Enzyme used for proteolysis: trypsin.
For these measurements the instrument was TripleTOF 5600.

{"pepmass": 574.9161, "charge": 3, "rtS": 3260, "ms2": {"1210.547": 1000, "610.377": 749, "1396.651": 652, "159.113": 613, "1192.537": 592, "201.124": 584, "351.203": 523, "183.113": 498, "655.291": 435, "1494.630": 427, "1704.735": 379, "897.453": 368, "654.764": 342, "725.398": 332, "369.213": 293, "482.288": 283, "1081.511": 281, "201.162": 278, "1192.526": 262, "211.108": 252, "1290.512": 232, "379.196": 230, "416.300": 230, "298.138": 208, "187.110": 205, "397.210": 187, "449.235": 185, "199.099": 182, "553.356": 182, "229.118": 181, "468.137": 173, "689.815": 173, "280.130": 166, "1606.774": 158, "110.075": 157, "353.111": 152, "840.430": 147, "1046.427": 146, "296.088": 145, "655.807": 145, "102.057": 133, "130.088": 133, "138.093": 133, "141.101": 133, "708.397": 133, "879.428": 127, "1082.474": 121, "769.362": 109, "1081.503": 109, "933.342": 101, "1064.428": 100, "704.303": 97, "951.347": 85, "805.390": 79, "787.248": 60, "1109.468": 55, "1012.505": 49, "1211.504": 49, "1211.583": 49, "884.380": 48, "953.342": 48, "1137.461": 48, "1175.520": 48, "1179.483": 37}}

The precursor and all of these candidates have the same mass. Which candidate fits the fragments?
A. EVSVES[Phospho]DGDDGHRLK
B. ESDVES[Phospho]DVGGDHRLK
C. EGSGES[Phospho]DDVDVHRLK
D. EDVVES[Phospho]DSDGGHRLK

EVSVES[Phospho]DGDDGHRLK, candidate A.

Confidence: very high
Assignments:
| m/z | ion |
|---|---|
| 130.088 | y1-NH3 |
| 201.124 | a2 |
| 211.108 | b2-H2O |
| 229.118 | b2 |
| 298.138 | b3-H2O |
| 397.210 | b4-H2O |
| 416.300 | y3 |
| 449.235 | y8^2+ |
| 553.356 | y4 |
| 610.377 | y5 |
| 654.764 | y11^2+ |
| 704.303 | y12^2+ |
| 725.398 | y6 |
| 840.430 | y7 |
| 879.428 | y8-H2O |
| 897.453 | y8 |
| 1081.503 | y10-H3PO4 |
| 1179.483 | y10 |
| 1210.547 | y11-H3PO4 |
| 1290.512 | y11-H2O |
| 1396.651 | y13-H3PO4 |
| 1494.630 | y13 |